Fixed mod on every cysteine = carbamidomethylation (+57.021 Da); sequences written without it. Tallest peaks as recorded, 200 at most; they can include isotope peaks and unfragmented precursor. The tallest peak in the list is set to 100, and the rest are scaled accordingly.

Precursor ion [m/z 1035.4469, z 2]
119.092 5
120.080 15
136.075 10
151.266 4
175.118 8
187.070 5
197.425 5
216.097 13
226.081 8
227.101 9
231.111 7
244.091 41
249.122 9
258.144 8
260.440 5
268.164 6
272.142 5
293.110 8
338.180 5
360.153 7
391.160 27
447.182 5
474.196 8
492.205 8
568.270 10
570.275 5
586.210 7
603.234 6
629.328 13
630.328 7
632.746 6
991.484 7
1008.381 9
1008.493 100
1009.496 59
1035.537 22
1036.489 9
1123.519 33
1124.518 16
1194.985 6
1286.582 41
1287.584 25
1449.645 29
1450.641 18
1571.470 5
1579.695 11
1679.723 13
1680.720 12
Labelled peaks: 175.118: y1 +R, 338.180: y2 +Y, 568.270: y4 +ET, 1008.493: y8, 1123.519: y9 +D, 1286.582: y10 +Y, 1449.645: y11 +Y, 1679.723: y13 +TE, 244.091: b2 +NE, 391.160: b3 +F, 492.205: b4 +T, 226.081: b2-H2O, 474.196: b4-H2O, 603.234: b5-H2O, 216.097: a2, 231.111: internal FT-H2O, 249.122: internal FT, 293.110: internal EY, 570.275: internal PTLEE, 120.080: immonium F, 136.075: immonium Y, 1009.496: y8 iso1, 1124.518: y9 iso1, 1287.584: y10 iso1, 1450.641: y11 iso1, 1680.720: y13 iso1
Assignment: NEFTEYYDPTLEETYR 90%
Mods: none; Formula: C93H128N20O34; Mass error: -5.3 ppm; Protein: Ras-like protein rasG (LOC116291898, A0A6P8HJE7); Residues: 24-39

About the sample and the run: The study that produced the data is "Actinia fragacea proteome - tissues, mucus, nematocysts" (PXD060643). The sample is from Actinia fragacea. Sample details: extract: SDT buffer protein extract, trypsin digest. Protease for the digest: trypsin. Mass spectrometer used: Q Exactive HF.